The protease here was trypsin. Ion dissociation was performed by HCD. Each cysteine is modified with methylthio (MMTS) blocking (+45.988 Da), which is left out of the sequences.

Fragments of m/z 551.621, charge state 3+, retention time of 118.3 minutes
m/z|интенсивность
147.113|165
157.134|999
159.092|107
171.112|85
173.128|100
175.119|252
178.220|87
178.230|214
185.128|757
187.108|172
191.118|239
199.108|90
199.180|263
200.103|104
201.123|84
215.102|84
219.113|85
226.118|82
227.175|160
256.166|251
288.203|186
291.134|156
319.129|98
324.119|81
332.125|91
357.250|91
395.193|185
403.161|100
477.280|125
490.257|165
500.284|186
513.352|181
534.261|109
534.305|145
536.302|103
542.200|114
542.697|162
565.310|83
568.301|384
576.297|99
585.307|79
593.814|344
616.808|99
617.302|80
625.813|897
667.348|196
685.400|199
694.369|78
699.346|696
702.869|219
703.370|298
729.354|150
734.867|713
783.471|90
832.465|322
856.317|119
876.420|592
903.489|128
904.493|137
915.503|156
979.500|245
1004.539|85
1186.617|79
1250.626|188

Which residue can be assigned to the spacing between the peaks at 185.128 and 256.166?
Measured gap 71.038 versus residue mass 71.037: a match to alanine (A).

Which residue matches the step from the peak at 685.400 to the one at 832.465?
Gap: 147.065 | Match: phenylalanine (F) | Residue mass: 147.068

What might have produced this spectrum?
ALAFN(deam)GVM(ox)FGDRPLK
Assignment confidence: secure, 99%
Close rivals: n/a

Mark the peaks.
  147.11 y1
  157.13 a2
  185.13 b2
  191.12 int(AF-CO)
  219.11 int(AF)
  256.17 b3
  357.25 y3
  490.26 y8^2+
  513.35 y4
  536.30 y10-CH4SO^2+
  568.30 y10^2+
  593.81 y11-CH4SO^2+
  616.81 y11-H2O^2+
  617.30 y11-NH3^2+
  625.81 y11^2+
  667.35 y12-CH4SO^2+
  685.40 y6
  699.35 y12^2+
  702.87 y13-CH4SO^2+
  703.37 y13-CH4SO^2+ 13C
  734.87 y13^2+
  832.47 y7
  915.50 y8-CH4SO
  979.50 y8
  1186.62 y11-CH4SO
  1250.63 y11

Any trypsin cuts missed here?
No, none.